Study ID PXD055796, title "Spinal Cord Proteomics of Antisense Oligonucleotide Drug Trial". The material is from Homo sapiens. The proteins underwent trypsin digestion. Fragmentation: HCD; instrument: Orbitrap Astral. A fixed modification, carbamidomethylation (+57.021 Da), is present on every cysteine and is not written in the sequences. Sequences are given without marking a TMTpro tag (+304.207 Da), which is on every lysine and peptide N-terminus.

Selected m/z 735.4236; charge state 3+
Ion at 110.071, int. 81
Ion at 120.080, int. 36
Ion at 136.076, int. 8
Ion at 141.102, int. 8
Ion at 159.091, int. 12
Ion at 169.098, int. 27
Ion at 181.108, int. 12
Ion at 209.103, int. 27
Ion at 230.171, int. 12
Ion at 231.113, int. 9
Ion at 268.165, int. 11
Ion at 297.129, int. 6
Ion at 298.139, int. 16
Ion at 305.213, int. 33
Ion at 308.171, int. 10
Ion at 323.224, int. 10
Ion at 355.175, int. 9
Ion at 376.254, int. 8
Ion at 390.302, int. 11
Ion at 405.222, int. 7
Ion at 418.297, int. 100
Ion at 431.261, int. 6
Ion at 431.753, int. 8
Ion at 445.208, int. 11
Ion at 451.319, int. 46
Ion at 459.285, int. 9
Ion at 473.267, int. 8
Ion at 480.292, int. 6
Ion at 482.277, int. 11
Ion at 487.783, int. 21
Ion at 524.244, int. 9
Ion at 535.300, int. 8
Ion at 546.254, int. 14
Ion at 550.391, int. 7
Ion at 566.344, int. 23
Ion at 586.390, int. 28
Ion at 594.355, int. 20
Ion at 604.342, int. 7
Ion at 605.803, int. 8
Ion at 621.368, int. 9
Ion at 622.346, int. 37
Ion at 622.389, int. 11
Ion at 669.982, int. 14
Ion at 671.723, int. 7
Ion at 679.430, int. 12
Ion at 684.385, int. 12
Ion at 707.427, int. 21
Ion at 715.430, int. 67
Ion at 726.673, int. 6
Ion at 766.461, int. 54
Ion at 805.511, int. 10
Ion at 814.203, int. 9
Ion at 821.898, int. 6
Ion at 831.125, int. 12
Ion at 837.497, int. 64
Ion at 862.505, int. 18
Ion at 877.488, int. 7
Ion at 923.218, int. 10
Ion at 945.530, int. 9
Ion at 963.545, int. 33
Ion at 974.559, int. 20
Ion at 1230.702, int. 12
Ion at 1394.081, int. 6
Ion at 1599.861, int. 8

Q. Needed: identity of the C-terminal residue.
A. Lysine, i.e. K.

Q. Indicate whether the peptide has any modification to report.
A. None.

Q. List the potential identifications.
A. LPAEFTPAVHASLDK
Certainty: almost certain

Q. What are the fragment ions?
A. y1 451.319, y2 566.344, y3 679.430, y4 766.461, y5 837.497, y6 974.559, y6++ 487.783, y9++ 621.368, b1 418.297, b3 586.390, b4 715.430, b5 862.505, b6 963.545, b9 1230.702, b10++ 684.385, b6-H2O 945.530, a1 390.302, internal PA-CO 141.102, internal PA 169.098, internal HA-CO 181.108, internal HA 209.103, internal PAV 268.165, internal PAE 298.139, internal AVH 308.171, internal PAVH 405.222, internal PAEF 445.208, internal PAEFT 546.254, imm. H 110.071, imm. F 120.080, cleaved tag 305.213

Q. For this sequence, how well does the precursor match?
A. The deviation from the calculated m/z of 735.4239 is -0.4 ppm.

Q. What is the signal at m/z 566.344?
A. mz=566.344; ion=y2; description=the last 2 residues (DK), charge 1+